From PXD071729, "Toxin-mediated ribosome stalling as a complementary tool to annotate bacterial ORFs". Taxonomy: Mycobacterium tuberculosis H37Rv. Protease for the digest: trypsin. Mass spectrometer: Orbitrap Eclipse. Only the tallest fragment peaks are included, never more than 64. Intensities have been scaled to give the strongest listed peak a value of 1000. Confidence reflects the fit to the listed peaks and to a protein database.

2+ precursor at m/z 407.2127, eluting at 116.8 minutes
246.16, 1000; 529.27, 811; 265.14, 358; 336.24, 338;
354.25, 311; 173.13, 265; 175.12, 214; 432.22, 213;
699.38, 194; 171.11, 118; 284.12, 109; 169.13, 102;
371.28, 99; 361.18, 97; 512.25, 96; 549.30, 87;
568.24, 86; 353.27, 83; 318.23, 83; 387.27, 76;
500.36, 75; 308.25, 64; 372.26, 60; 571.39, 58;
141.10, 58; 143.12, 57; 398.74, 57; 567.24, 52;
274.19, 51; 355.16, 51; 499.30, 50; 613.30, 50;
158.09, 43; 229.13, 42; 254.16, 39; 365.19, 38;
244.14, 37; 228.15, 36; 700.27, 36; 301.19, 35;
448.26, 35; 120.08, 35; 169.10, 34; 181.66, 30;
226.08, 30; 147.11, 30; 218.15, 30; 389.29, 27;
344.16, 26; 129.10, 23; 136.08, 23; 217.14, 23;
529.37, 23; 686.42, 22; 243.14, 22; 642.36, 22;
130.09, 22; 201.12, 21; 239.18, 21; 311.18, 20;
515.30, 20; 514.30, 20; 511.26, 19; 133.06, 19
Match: SLTFM(ox)AK 85%
Modifications: oxidation on M5; Precursor error: +0.8 ppm; Share of listed intensity explained: 12%; Bonds covered: 5 of 6; Taxon: Mycobacterium tuberculosis; Precursor neutral mass: 812.411 Da
Fragment ions:
Imm-F 120.08
y1-H2O 129.10
y1-NH3 130.09
y1 147.11
a2 173.13
b2 201.12
y2 218.15
y3-CH4SO 301.19
y3 365.19
y4-CH4SO 448.26
y4 512.25
y5-CH4SO 549.30
y5 613.30
Probable co-eluting peptide: LGLPADAR [z=2] - b2 171.11, y1 175.12, y2 246.16, y3 361.18, y4 432.22, y5 529.27, y6 642.36, y7 699.38